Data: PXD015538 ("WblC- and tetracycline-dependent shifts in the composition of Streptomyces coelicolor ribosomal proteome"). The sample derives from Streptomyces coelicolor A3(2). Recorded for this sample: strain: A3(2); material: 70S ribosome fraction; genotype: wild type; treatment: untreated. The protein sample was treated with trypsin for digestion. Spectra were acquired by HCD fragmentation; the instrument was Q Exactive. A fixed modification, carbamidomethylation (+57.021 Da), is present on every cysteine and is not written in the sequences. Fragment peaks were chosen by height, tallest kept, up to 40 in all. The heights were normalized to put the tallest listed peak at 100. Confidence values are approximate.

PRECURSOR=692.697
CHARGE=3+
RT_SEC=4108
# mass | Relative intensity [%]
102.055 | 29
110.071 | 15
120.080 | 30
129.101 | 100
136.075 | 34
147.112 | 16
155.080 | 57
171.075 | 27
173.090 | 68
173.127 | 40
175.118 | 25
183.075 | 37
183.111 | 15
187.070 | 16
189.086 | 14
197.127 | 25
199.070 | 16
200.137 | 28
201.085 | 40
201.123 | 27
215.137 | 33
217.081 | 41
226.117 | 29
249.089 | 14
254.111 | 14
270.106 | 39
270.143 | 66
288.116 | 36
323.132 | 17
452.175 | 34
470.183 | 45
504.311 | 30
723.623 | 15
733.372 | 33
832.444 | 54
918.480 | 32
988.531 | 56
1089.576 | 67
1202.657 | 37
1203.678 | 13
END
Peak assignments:
| m/z | ion |
|---|---|
| 147.112 | y1 +K |
| 504.311 | y5 |
| 733.372 | y7 +ND |
| 832.444 | y8 +V |
| 988.531 | y10 +GV |
| 1089.576 | y11 +T |
| 1202.657 | y12 +L |
| 201.085 | b2 +EA |
| 129.101 | y1-H2O |
| 183.075 | b2-H2O |
| 254.111 | b3-H2O |
| 470.183 | b5-H2O |
| 102.055 | a1 |
| 173.090 | a2 |
| 270.106 | internal ADT-H2O |
| 288.116 | internal ADT |
Sequence: EAADTVTSVLTGVVNDGTAKK (confidence 90%)
Elemental formula: C87H150N24O34
Intensity explained: 51%
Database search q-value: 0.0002
Protein's organism: Streptomyces coelicolor
Observed mass: 2075.069 Da